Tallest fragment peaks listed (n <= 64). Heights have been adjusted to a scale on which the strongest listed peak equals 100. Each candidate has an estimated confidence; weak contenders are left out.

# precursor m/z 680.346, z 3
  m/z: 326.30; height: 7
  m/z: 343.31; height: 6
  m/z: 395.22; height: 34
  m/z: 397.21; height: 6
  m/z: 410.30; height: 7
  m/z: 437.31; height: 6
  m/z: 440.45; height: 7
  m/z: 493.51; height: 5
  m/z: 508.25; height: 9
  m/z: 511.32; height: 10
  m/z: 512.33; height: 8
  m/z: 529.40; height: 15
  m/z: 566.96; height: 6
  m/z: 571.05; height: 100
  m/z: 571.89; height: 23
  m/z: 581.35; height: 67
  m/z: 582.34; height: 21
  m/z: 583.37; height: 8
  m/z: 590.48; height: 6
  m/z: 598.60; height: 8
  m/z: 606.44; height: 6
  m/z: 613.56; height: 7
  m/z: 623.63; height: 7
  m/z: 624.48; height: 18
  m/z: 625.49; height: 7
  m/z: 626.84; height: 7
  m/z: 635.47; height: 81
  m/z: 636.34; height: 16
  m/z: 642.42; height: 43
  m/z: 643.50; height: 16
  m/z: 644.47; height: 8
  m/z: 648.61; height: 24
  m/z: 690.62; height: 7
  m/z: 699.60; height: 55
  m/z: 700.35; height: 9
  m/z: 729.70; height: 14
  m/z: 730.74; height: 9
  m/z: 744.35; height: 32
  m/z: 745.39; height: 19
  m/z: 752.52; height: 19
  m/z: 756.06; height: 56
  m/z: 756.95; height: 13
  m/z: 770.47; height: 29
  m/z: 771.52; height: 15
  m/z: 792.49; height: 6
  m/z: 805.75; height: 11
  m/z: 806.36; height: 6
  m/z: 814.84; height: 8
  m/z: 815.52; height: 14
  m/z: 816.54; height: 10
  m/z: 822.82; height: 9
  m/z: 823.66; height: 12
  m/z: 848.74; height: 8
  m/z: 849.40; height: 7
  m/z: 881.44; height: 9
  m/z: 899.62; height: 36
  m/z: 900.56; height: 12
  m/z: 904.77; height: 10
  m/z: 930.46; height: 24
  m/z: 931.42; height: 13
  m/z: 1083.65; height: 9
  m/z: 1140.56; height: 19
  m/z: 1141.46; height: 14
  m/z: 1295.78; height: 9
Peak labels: 343.31 b4 | 395.22 y3 | 511.32 b6-H2O | 529.40 b6 | 571.05 y9++ | 581.35 y4 | 582.34 y4 iso1 | 624.48 b7-H2O | 625.49 b7-H2O iso1 | 635.47 y10++ | 642.42 b7 | 643.50 b7 iso1 | 648.61 b14++ | 699.60 y12++ | 744.35 y5 | 745.39 y5 iso1 | 752.52 b9-H2O | 756.06 y13++ | 770.47 b9 | 771.52 b9 iso1 | 805.75 y14++ | 815.52 y6 | 822.82 b16++ | 899.62 y16++ or b10 | 904.77 b17++ | 930.46 y7 | 931.42 y7 iso1 | 1140.56 y9 | 1141.46 y9 iso1 | 1295.78 b14
Shortlist:
  AAVTSVLGAEPIDAYWYGR (0.99)
Calculated monoisotopic mass: 2038.0160 Da; Matched intensity: 74%; Bond coverage: 12 of 18; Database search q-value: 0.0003; Protein's organism: Trypanosoma cruzi; Neutral mass: 2038.016 Da; Stretches of unproven order: A1-T4, G8-A9, P11-I12, G18-R19

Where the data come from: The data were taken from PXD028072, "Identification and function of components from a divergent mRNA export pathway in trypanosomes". Sample species: Trypanosoma cruzi Dm28c. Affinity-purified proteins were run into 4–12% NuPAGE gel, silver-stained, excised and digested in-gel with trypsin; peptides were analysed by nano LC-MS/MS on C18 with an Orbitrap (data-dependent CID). Sample details: strain: Dm28c; treatment: pull-down bait TcSub2. enzyme=trypsin. Spectra were acquired on LTQ Orbitrap XL ETD. Fragment m/z values are accurate only to about 0.5.